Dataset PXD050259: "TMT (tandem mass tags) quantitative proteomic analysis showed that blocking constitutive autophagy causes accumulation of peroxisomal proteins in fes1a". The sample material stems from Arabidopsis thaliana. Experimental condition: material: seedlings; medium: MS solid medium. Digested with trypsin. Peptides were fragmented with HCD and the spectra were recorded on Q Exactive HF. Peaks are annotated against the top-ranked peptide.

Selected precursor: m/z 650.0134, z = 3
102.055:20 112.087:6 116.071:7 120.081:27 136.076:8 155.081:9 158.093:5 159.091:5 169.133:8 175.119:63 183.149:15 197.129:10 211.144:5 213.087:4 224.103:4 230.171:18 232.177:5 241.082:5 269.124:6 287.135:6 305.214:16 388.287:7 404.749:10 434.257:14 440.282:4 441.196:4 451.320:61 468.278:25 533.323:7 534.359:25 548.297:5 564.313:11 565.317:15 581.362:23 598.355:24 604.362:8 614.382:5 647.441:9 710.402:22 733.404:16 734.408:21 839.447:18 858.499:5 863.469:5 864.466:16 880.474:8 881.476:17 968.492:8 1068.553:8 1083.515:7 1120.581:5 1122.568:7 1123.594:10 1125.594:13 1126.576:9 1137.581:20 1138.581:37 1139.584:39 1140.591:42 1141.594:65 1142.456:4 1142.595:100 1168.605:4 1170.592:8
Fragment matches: 102.055: imm(E), 136.076: imm(Y), 305.214: whole tag, 404.749: y4++, 440.282: a1, 451.320: y1, 468.278: b1, 534.359: y2-CH4SO, 581.362: b2, 598.355: y2, 647.441: y3-CH4SO, 710.402: b3, 839.447: b4, 968.492: b5, 1083.515: b6
Possible sequences:
- (+304.21)-YLEEEDGPLM(+15.99)K(+304.21) (very high, 99%)
Modified residues: a TMTpro tag on the N-terminus, oxidation on M10 and a TMTpro tag on K11
Elemental formula: C74[13C]14H140N14[15N]4O28S
Mass error: +1.4 ppm
Cleavages seen: 9 of 10
Order not fixed by the main ion series: P8-L9
Probable second peptide in the scan: (+304.21)-EVAEFIER, charge 2, m/z 648.86; its peaks: 175.119: y1, 533.323: b2, 564.313: y4, 604.362: b3, 733.404: b4, 880.474: b5